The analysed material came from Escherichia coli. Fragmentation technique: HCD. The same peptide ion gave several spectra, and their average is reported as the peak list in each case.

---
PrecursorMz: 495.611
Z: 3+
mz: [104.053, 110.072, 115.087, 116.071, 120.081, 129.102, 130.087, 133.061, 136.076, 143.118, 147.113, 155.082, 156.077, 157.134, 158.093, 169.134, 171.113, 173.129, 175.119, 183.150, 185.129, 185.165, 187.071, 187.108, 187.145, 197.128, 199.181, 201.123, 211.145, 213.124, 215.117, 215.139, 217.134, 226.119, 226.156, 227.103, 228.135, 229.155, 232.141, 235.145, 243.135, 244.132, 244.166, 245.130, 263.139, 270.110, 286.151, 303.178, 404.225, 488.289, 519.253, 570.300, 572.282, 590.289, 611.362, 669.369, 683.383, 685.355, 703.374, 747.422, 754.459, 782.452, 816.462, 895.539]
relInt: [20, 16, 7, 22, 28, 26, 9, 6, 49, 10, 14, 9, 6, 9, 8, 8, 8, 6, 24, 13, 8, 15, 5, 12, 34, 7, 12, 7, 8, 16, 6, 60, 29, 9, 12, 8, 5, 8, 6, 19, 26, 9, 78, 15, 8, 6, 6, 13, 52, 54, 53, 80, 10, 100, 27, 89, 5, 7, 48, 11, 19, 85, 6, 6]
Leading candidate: ARNIDVLIADTAGR, probability 99%
Cleavages seen: 9 of 13
Protein: Signal recognition particle receptor FtsY (ftsY, P10121)
Protein's organism: Escherichia coli
Residues the ladder does not order: A1-D5
Identified fragments: y1 = 175.119; y2 = 232.141; y3 = 303.178; y4 = 404.225; y5 = 519.253; y6 = 590.289; y7 = 703.374; y8 = 816.462; b5 = 570.300; b6 = 669.369; b7 = 782.452; b8 = 895.539; y1-NH3 = 158.093; y2-NH3 = 215.117; y3-NH3 = 286.151; y6-H2O = 572.282; a7 = 754.459; int. IA-CO = 157.134; int. IA = 185.129; int. AD = 187.071; int. NI = 228.135